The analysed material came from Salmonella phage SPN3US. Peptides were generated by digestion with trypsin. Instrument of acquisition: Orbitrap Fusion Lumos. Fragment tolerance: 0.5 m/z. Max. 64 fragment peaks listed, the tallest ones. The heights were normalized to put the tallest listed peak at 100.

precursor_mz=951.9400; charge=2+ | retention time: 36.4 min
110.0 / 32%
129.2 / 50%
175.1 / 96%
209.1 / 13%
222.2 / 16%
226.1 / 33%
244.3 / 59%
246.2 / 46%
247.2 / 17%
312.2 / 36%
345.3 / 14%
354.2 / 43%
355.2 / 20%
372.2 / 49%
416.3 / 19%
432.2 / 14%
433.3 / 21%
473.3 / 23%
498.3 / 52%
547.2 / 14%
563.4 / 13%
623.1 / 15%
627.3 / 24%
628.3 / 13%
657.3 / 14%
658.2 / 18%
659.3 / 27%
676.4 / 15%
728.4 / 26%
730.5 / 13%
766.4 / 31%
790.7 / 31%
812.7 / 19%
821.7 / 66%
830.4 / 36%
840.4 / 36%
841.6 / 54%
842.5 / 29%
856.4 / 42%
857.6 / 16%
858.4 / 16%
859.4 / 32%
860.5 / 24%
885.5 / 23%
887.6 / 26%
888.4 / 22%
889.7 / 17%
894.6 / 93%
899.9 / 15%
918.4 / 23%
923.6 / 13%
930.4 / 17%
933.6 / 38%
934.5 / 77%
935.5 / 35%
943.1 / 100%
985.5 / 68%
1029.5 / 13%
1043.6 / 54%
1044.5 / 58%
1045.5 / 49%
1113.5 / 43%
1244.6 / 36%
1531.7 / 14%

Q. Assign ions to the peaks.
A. y1 +R at 175.1 | y2 +H at 312.2 | y3 +W at 498.3 | y4 +E at 627.3 | y5 +T at 728.4 | y6 +Q at 856.4 | y7 +E at 985.5 | y8 +K at 1113.5 | y9 +M at 1244.6 | y9^2 at 623.1 | y12 +TGE at 1531.7 | y12^2 at 766.4 | y13^2 +Q at 830.4 | y14^2 +K at 894.6 | b2 +DK at 244.3 | b3 +Q at 372.2 | b4 +T at 473.3 | b6 +GE at 659.3 | b8 +MK at 918.4 | y14-18^2 at 885.5 | b2-18 at 226.1 | b3-18 at 354.2 | b9-18 at 1029.5 | p-18^2 at 943.1 | H immonium at 110.0 | y4 M+1 at 628.3 | y6 M+1 at 857.6

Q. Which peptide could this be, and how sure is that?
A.
1. DKQTGEMKEQTEWHR [high]